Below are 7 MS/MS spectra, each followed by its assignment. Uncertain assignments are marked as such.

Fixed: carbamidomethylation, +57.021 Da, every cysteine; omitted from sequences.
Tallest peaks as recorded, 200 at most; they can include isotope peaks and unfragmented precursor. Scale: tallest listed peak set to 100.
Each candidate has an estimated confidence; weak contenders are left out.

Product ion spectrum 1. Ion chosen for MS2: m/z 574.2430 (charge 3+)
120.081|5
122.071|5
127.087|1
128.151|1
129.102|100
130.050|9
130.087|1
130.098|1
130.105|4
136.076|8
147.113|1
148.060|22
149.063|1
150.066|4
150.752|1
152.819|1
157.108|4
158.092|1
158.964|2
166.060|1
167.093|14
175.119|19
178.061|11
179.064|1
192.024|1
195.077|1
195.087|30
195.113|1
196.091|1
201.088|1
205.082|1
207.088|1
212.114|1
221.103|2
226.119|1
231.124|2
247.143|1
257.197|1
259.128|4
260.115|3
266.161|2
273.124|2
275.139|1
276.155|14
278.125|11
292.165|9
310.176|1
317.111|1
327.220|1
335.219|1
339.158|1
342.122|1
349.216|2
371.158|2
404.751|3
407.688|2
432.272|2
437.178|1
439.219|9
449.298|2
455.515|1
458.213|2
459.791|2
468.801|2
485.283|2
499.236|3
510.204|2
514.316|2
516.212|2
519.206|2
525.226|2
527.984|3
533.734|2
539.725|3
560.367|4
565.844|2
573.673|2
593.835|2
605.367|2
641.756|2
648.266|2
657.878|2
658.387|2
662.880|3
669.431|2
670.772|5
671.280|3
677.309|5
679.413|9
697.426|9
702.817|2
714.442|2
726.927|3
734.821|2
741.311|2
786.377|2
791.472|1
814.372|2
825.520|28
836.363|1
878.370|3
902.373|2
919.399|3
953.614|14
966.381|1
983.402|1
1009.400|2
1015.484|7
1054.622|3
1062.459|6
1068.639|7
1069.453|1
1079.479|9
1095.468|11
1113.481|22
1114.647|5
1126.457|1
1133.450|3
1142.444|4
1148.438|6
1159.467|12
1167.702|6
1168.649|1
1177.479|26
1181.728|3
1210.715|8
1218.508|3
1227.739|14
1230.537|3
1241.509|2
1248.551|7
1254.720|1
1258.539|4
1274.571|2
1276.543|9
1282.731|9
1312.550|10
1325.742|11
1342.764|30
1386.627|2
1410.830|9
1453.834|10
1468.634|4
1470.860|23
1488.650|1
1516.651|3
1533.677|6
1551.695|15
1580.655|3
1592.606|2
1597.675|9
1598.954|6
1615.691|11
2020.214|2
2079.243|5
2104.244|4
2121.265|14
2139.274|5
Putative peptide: no confident match

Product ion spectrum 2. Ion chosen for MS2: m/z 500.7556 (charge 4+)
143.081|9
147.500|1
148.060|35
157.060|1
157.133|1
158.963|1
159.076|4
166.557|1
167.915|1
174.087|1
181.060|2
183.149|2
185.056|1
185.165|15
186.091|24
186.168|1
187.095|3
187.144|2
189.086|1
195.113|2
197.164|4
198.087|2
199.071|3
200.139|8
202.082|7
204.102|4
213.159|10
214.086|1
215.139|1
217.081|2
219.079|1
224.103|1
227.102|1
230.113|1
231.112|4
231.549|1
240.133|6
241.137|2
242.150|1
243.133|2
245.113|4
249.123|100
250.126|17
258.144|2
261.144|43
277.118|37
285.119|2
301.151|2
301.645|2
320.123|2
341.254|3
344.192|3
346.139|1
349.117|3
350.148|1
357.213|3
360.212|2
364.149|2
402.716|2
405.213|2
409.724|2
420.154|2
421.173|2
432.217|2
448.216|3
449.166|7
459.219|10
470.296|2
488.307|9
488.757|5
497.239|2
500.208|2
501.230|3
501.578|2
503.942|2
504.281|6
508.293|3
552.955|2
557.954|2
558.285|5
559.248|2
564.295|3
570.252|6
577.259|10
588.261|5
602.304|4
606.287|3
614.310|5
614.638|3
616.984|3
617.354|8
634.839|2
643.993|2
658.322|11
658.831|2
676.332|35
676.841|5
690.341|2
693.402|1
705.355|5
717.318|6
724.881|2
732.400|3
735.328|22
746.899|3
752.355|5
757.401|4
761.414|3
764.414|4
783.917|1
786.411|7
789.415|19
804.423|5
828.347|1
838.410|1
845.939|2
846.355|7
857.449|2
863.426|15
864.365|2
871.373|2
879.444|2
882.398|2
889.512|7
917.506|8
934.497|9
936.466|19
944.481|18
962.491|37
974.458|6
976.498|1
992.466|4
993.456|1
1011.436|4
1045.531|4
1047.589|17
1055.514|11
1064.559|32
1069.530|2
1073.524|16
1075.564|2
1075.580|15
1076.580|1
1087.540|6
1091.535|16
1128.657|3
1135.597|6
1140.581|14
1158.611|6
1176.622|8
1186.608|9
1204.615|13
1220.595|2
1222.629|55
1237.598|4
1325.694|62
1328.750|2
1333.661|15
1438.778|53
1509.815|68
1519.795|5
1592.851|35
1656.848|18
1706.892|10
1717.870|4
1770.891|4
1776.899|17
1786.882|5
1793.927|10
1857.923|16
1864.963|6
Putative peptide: not identified

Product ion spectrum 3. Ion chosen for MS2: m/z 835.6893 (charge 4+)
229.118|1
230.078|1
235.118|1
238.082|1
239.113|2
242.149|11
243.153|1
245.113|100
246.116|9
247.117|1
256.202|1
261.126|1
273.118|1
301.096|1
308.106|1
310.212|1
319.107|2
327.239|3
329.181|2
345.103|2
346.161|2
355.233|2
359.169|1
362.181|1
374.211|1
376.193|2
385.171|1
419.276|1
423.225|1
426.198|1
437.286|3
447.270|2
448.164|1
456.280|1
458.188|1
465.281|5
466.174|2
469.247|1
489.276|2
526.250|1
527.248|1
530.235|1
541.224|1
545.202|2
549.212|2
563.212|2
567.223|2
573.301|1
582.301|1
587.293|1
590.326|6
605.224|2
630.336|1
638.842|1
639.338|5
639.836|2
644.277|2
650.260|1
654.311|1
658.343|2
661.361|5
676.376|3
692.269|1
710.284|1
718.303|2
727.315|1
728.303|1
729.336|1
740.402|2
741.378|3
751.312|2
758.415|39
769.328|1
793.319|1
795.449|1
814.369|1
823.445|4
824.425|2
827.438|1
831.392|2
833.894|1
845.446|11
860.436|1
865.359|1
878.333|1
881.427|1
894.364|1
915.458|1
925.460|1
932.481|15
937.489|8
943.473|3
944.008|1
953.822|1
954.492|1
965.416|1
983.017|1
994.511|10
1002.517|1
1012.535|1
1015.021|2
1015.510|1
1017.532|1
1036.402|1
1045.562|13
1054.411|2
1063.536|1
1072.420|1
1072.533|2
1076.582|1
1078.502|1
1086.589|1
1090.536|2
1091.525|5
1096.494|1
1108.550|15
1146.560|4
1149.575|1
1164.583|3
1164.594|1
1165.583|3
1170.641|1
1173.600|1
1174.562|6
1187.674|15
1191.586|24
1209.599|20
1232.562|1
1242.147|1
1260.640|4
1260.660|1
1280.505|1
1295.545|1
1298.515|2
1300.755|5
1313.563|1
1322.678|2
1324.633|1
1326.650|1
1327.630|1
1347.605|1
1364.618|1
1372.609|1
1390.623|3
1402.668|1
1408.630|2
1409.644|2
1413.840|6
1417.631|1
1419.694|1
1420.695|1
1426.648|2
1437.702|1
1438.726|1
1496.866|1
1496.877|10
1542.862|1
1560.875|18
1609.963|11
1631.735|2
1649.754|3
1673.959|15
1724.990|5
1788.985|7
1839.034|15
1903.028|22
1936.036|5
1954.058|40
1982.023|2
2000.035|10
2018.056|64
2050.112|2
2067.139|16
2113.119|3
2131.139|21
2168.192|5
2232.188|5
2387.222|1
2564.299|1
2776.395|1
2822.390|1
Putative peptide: unknown

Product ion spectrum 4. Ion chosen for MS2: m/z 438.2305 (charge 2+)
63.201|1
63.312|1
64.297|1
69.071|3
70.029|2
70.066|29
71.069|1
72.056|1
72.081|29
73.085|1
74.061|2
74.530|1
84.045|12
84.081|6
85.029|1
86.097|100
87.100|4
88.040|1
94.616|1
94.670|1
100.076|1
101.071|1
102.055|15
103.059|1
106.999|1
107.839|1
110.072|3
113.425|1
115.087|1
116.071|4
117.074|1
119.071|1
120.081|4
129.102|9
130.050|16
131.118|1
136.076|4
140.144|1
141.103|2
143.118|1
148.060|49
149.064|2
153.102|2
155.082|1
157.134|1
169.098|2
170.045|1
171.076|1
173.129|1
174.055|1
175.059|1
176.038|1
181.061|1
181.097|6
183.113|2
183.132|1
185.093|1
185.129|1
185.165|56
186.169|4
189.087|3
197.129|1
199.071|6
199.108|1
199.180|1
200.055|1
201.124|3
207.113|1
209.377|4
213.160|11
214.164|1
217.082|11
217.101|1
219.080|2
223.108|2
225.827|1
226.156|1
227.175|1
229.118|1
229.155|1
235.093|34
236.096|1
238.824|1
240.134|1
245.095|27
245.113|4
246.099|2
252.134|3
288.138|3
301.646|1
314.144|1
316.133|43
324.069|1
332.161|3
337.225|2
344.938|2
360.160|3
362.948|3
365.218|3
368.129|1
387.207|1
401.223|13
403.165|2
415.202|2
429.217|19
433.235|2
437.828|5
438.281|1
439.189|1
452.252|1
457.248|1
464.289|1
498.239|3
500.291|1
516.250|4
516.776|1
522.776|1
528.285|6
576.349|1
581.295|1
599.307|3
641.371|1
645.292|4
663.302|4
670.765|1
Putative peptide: VIPM(ox)ALSE (confidence 0.75) or something unlisted (confidence 0.25)
Peak assignments:
L/I immonium	86.097
a(2)	185.165
y(1)	148.060
int(PM(ox)A)	316.133
y(2)	235.093
V immonium	72.081
P immonium	70.066
int(PM(ox))	245.095
int(IPM(ox)A)	429.217
y(1)-H2O	130.050
E immonium	102.055
E-H2O immonium	84.045
b(2)	213.160
y(2)-H2O	217.082
b(5)	528.285
a(2) M+1	186.169
y(6)-H2O	645.292
y(6)	663.302
L/I immonium M+1	87.100
int(PM(ox)ALS)	516.250
int(LS)	201.124
y(6)-CH4SO	599.307
int(M(ox)A)	219.080
int(LS-H2O)	183.113
y(1) M+1	149.064
int(PM(ox)) M+1	246.099
int(AL)	185.129
int(PM(ox)-CO)	217.101
y(2) M+1	236.096
a(5)	500.291
int(AL-CO)	157.134
b(5)-CH4SO	464.289
b(2) M+1	214.164
b(4)	457.248
E immonium M+1	103.059
b(6)	641.371
V immonium M+1	73.085
int(LS-CO)	173.129
P immonium M+1	71.069

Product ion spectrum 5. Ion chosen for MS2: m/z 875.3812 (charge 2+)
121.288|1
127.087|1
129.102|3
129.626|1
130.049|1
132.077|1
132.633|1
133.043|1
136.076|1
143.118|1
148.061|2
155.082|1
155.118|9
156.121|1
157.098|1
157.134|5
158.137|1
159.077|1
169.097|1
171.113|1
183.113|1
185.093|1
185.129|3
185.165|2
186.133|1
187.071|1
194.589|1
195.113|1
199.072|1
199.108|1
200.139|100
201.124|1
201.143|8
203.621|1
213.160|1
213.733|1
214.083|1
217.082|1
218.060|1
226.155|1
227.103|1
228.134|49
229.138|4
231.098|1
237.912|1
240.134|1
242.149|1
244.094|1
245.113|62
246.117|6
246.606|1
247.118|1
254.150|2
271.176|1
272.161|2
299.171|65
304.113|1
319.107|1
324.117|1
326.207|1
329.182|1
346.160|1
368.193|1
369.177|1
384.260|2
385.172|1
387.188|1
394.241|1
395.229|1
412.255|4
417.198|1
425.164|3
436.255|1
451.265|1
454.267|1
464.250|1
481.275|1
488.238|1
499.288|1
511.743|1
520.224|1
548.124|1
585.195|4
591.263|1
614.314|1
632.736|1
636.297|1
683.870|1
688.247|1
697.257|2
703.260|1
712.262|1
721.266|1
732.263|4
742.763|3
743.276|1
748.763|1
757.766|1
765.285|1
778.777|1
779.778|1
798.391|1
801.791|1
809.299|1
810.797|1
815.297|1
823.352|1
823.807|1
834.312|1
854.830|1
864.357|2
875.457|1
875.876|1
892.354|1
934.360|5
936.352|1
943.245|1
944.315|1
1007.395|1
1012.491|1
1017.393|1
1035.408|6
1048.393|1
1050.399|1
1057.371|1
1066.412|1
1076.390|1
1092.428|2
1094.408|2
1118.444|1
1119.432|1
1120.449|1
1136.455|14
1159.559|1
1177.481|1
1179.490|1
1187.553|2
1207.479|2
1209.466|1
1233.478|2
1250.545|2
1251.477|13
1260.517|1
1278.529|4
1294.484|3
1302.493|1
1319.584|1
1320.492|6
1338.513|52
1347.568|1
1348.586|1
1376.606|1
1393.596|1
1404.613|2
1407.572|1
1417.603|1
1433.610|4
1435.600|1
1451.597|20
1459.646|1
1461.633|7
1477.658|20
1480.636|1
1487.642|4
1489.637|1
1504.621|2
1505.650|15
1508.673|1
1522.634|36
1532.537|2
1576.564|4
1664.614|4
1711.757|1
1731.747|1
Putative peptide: NLALEMYTDLCMFE (confidence 0.60) or something unlisted (confidence 0.40)
Peak assignments:
a(2)	200.139
b(3)	299.171
y(10)	1338.513
b(2)	228.134
y(12)	1522.634
y(11)	1451.597
a(2) M+1	201.143
y(10)-H2O	1320.492
int(LA-CO)	157.134
b(2) M+1	229.138
b(4)	412.255
int(LA)	185.129
y(12)-H2O	1504.621
a(4)	384.260
y(1)	148.061
Y immonium	136.076
y(9)	1209.466
a(3)	271.176
int(LA-CO) M+1	158.137
int(TD)	217.082
b(4)-H2O	394.241
C(cam) immonium	133.043
b(4)-NH3	395.229
y(1)-H2O	130.049
int(LA) M+1	186.133
int(TD-H2O)	199.072

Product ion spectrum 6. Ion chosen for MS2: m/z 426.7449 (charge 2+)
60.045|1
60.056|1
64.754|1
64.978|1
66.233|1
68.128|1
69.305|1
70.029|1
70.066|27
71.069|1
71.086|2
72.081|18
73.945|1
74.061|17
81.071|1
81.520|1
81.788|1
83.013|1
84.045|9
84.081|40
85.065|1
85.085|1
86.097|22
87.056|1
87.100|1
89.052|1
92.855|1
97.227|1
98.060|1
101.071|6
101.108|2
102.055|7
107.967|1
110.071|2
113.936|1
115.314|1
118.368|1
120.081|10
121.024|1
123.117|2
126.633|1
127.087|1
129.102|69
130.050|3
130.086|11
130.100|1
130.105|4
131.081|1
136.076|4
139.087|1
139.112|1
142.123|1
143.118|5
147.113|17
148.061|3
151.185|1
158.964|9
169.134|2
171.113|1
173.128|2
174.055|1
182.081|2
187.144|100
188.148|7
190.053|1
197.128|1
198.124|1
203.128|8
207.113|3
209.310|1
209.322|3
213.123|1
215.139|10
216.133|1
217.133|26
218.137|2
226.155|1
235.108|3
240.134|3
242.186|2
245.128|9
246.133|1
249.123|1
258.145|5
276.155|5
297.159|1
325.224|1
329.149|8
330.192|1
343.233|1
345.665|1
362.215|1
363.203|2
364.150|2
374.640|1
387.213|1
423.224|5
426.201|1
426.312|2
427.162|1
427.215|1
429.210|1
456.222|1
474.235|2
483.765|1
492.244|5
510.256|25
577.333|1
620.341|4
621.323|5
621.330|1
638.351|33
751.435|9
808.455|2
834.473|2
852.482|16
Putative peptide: TLKSFEK (confidence 0.90)
Peak assignments:
a(2)	187.144
y(1)-H2O	129.102
K-NH3 immonium	84.081
y(5)	638.351
y(4)	510.256
L/I immonium	86.097
y(1)	147.113
a(1)	74.061
precursor	852.482
y(1)-NH3	130.086
F immonium	120.081
b(2)	215.139
E-H2O immonium	84.045
y(6)	751.435
a(2) M+1	188.148
E immonium	102.055
y(3)	423.224
y(2)-H2O	258.145
y(2)	276.155
y(4)-H2O	492.244
y(5)-NH3	621.323
y(5)-H2O	620.341
int(SF)	235.108
int(SF-CO)	207.113
int(KSF)	363.203
K immonium	101.108
int(SFE)	364.150
int(LK)	242.186
L/I immonium M+1	87.100
K-NH3 immonium M+1	85.085
int(KS-H2O)	198.124
b(3)-H2O	325.224
b(5)	577.333
int(KS)	216.133
b(3)	343.233
b(2)-H2O	197.128
S immonium	60.045

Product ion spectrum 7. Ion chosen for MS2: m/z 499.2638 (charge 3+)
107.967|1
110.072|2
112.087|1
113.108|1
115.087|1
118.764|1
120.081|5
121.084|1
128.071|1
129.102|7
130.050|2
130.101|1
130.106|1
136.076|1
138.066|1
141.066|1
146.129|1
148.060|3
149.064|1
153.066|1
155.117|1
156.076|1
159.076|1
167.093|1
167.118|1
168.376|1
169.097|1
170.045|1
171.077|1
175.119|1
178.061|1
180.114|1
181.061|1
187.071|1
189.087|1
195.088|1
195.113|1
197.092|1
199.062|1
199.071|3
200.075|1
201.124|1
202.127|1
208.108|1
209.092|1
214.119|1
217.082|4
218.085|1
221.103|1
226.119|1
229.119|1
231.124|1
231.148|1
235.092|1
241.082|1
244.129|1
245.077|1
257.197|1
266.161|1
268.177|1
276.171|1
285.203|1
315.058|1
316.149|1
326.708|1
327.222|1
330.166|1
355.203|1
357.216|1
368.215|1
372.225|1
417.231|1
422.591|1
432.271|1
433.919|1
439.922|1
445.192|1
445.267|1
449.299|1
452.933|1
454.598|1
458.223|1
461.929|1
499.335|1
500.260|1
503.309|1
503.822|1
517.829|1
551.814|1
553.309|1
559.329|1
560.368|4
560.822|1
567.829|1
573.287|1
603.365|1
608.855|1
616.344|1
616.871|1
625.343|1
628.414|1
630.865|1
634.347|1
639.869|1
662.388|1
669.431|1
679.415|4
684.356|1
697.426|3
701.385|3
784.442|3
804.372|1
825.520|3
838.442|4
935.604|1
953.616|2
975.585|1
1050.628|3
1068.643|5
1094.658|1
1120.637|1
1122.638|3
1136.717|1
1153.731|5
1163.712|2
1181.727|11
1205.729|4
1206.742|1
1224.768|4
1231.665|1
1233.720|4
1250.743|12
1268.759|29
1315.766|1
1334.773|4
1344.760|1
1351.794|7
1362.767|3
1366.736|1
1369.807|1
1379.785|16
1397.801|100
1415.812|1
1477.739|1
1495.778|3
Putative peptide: FKRKHKKDIS(ph)E (confidence 0.99)
Peak assignments:
b(10)-H3PO4	1250.743
b(9)	1181.727
F immonium	120.081
a(9)	1153.731
b(8)	1068.643
y(2)-H3PO4	217.082
b(5)-H2O	679.415
b(4)	560.368
y(7)-H3PO4	838.442
b(6)	825.520
y(1)	148.060
b(5)	697.426
y(9)-H3PO4	1122.638
y(6)-H3PO4	701.385
b(8)-H2O	1050.628
precursor	1495.778
b(7)	953.616
b(9)-H2O	1163.712
y(1)-H2O	130.050
H immonium	110.072
y(5)-H3PO4	573.287
y(3)-H3PO4	330.166
a(5)	669.431
F immonium M+1	121.084
y(4)-H3PO4	445.192
b(7)-H2O	935.604
b(3)	432.271
b(2)	276.171
y(2)-H3PO4 M+1	218.085
int(KDI)	357.216
int(KKD)	372.225
y(2)	315.058
y(1) M+1	149.064
R-NH3 immonium	112.087

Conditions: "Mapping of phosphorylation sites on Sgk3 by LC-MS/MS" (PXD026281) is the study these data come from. organism=Homo sapiens. Sample conditions: strain: HEK 293T cells (expression host); material: purified recombinant Sgk3 protein; extract: GluC digest. The proteins had been digested by Glu-C. Acquired on Q Exactive. Peaks come from MaxQuant's processed lists, in which most multiply charged fragments are given as 1+.